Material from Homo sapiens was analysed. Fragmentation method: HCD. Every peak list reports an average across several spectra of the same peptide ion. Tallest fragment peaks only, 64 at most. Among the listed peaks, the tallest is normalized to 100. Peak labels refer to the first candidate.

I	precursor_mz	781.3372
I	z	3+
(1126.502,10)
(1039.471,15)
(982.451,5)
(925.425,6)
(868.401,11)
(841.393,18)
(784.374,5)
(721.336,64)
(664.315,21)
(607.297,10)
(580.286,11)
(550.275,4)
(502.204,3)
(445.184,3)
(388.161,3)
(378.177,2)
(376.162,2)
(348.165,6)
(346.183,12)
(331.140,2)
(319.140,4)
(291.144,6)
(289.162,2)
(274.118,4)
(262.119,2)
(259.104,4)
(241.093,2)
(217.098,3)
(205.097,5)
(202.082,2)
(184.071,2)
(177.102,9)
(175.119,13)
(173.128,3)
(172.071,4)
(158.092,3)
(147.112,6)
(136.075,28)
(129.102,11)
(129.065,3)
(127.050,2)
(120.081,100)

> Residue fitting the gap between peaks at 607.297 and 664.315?
Spacing 57.018 -> glycine (G), residue mass 57.021.

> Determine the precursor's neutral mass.
Subtract 1.00728 from the m/z and multiply the result by 3: 2340.990 Da.

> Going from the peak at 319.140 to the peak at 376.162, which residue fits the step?
The step is 57.022; glycine (G) has residue mass 57.021 and matches it.

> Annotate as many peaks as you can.
y1 +R	175.119
y3 +GG	289.162
y4 +G	346.183
y6 +GF	550.275
y7 +G	607.297
y8 +G	664.315
y9 +G	721.336
y10 +F	868.401
y11 +G	925.425
y12 +G	982.451
y13 +G	1039.471
y14 +S	1126.502
b3 +GGF	262.119
b4 +G	319.140
b5 +G	376.162
y1-NH3	158.092
b7-H2O	502.204
a4	291.144
a5	348.165
internal GGG	172.071
internal GF-CO	177.102
internal GGS-H2O	184.071
internal GGS	202.082
internal GF	205.097
internal GGGS	259.104
imm(F)	120.081

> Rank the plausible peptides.
  GGFGGGSSFGGGSGFSGGGFGGGGFGGGR - 0.99

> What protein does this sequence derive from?
Keratin, type II cytoskeletal 2 epidermal (KRT2, P35908), residues 94 to 122.

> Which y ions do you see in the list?
y1, y3, y4, y6, y7, y8, y9, y10, y11, y12, y13 and y14.